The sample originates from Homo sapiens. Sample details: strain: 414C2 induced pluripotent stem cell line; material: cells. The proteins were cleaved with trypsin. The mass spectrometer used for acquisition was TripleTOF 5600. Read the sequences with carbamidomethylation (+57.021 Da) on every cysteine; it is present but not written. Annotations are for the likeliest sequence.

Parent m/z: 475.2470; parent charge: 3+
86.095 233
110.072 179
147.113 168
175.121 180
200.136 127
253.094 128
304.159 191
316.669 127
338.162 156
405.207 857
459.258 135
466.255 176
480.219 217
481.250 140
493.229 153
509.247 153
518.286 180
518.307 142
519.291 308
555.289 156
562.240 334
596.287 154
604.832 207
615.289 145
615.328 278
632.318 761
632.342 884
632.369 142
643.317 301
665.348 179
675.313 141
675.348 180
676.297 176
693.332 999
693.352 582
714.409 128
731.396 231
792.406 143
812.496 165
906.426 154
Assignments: {"y1+": 175.121, "y2+": 304.159, "y3+": 405.207, "y4+": 518.286, "y5+": 632.342, "y5++": 316.669, "y6+": 731.396, "b7+": 693.332, "b8+": 792.406, "b9+": 906.426, "b6-H2O+": 562.240, "b7-H2O+": 675.313, "b7-NH3+": 676.297, "b7-H2O++": 338.162, "L/I immonium": 86.095, "H immonium": 110.072}
Best hit: SPHNSGLVNLTER
Probability: 99%
Lower-ranked matches: none found
Mass error: -1.7 ppm
Bonds covered: 6 of 12
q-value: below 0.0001
Source protein: Zinc finger protein 462 (ZNF462, Q96JM2)
Residues: 350-362
Measured neutral mass: 1422.719 Da
Order not fixed by the main ion series: S1-L7